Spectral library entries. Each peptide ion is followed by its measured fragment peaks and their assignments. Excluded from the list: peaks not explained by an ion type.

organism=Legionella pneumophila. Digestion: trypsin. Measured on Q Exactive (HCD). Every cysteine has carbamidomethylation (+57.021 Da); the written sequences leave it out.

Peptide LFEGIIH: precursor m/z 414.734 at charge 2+
715.377[20] "y6"
568.309[33] "y5"
550.298[18] "y5-H2O"
447.223[7] "b4"
439.266[20] "y4"
419.228[7] "a4"
382.244[2] "y3"
334.139[4] "internal FEG"
300.155[17] "internal EGI"
277.118[6] "internal FE"
269.160[35] "y2"
261.160[16] "b2"
251.150[6] "y2-H2O"
249.123[6] "internal FE-CO"
233.165[78] "a2"
187.071[4] "internal EG"
156.077[100] "y1"
120.081[85] "Imm-F"
110.072[21] "Imm-H"
Estimated confidence: 0.99

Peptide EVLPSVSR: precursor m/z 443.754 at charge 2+
658.388[20] "y6"
545.304[100] "y5"
528.277[3] "y5-NH3"
527.293[4] "y5-H2O"
448.251[18] "y4"
361.219[6] "y3"
329.698[5] "y6²⁺"
273.155[44] "y5²⁺"
262.151[3] "y2"
229.118[29] "b2"
211.144[3] "internal LP"
211.108[9] "b2-H2O"
201.123[36] "a2"
185.092[3] "internal PS"
183.149[4] "internal LP-CO"
175.119[8] "y1"
157.097[2] "internal PS-CO"
102.055[2] "a1"
Estimated confidence: 0.99

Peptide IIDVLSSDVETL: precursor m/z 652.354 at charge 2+
843.446[21] "b8"
732.341[9] "y7-H2O"
554.355[17] "b5"
526.360[7] "a5"
443.249[9] "y4-H2O"
441.271[46] "b4"
415.218[7] "internal DVLS"
413.275[26] "a4"
403.182[10] "internal LSSD"
389.166[12] "internal SSDV"
344.181[12] "y3-H2O"
342.202[55] "b3"
328.186[32] "internal IDV"
290.098[10] "internal SSD"
233.149[100] "y2"
227.175[51] "b2"
215.139[19] "y2-H2O"
199.180[89] "a2"
132.102[66] "y1"
102.055[17] "Imm-E"
Estimated confidence: 0.99

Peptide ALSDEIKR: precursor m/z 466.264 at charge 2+
860.485[4] "y7"
747.401[100] "y6"
729.390[6] "y6-H2O"
660.369[16] "y5"
545.341[17] "y4"
457.259[4] "p-H2O²⁺"
430.746[11] "y7²⁺"
421.741[2] "y7-H2O²⁺"
416.298[7] "y3"
374.204[24] "y6²⁺"
365.198[5] "y6-H2O²⁺"
332.109[3] "internal SDE"
330.688[3] "y5²⁺"
303.214[4] "y2"
272.161[2] "b3"
264.169[2] "y4-H2O²⁺"
203.067[3] "internal SD"
201.124[7] "internal LS"
185.129[25] "b2"
175.119[17] "y1"
173.129[16] "internal LS-CO"
157.134[79] "a2"
102.056[3] "Imm-E"
Estimated confidence: 0.99

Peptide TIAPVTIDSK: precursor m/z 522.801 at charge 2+
830.462[38] "y8"
812.451[3] "y8-H2O"
759.425[34] "y7"
741.414[2] "y7-H2O"
662.372[8] "y6"
563.303[17] "y5"
526.287[8] "internal PVTID"
482.296[1] "b5"
464.286[2] "b5-H2O"
462.256[5] "y4"
454.303[1] "a5"
415.734[2] "y8²⁺"
411.260[1] "internal PVTI"
380.216[11] "y7²⁺"
371.210[1] "y7-H2O²⁺"
369.213[3] "internal APVT"
349.171[5] "y3"
330.166[2] "internal TID"
298.176[4] "internal PVT"
286.176[7] "b3"
280.165[3] "internal PVT-H2O"
268.165[3] "b3-H2O"
234.145[14] "y2"
216.134[2] "y2-H2O"
215.139[46] "b2"
201.123[2] "internal VT"
197.128[7] "b2-H2O"
187.144[100] "a2"
185.128[1] "internal IA"
169.097[4] "internal AP"
157.134[2] "internal IA-CO"
147.113[3] "y1"
141.102[3] "internal AP-CO"
130.086[1] "y1-NH3"
129.102[6] "y1-H2O"
Estimated confidence: 0.99